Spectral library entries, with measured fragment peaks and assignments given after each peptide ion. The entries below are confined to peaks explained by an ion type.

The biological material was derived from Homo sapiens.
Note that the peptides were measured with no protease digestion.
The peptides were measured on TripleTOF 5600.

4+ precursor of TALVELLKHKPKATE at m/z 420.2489
145.0950: 327 <a2>
148.0580: 63 <y1>
157.1320: 129 <int. AL-CO>
173.0900: 185 <b2>
185.1260: 54 <int. AL>
226.1530: 100 <int. KP>
266.1570: 169 <int. KH>
286.1750: 57 <b3>
297.1890: 52 <int. PKA>
342.2000: 118 <int. LVE>
526.3180: 275 <y9²⁺>
545.2970: 273 <y5>
567.3600: 95 <b10²⁺>
673.3890: 120 <y6>
810.4500: 122 <y7>
938.5520: 64 <y8>
1146.6899: 70 <y10-H2O>
1164.7030: 197 <y10>
1275.7209: 172 <y11-H2O>
1293.7450: 549 <y11>
1358.8530: 67 <b12>
1374.8260: 47 <y12-H2O>
1392.8250: 572 <y12>
1487.8929: 73 <y13-H2O>
1505.8979: 999 <y13>
Match probability: 0.99

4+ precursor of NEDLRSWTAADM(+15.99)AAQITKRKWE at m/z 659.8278
159.0890: 663 <W immonium>
216.0960: 753 <a2>
244.0900: 491 <b2>
451.2120: 765 <b7²⁺>
543.3020: 359 <int. LRSW>
782.4070: 861 <y13²⁺>
847.4810: 986 <y6>
960.5680: 384 <y7>
1088.6169: 362 <y8>
1159.6600: 999 <y9>
1230.6899: 676 <y10>
1377.7321: 384 <y11>
1428.7610: 466 <y12-CH4SO>
1492.7629: 587 <y12>
1499.7820: 506 <y13-CH4SO>
1563.7650: 509 <y13>
1634.8230: 431 <y14>
1735.8781: 416 <y15>
Match probability: 0.99

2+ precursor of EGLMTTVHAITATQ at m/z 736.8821
110.0720: 121 <H immonium>
130.0480: 398 <y1-NH3>
147.0768: 567 <y1>
187.0650: 206 <b2>
209.1036: 264 <int. HA>
237.1310: 93 <int. VH>
248.1230: 634 <y2>
300.1554: 406 <b3>
308.1740: 118 <int. VHA>
319.1600: 127 <y3>
402.1996: 244 <y4-H2O>
409.2203: 115 <int. TVHA>
420.2092: 271 <y4>
514.2311: 125 <b5-H2O>
714.3458: 110 <b7-H2O>
727.8647: 127 <p-H2O²⁺>
741.3908: 244 <y7>
840.4431: 118 <y8>
851.4196: 390 <b8-H2O>
869.4269: 304 <b8>
922.4547: 638 <b9-H2O>
940.4659: 989 <b9>
1024.5297: 149 <y10-H2O>
1035.5510: 394 <b10-H2O>
1042.5543: 351 <y10>
1053.5471: 999 <b10>
1136.5925: 540 <b11-H2O>
1154.6046: 512 <b11>
1173.6086: 302 <y11>
1207.6244: 780 <b12-H2O>
1225.6284: 704 <b12>
1308.6752: 383 <b13-H2O>
1326.6992: 754 <b13>
1472.7430: 180 <p>
Match probability: 0.99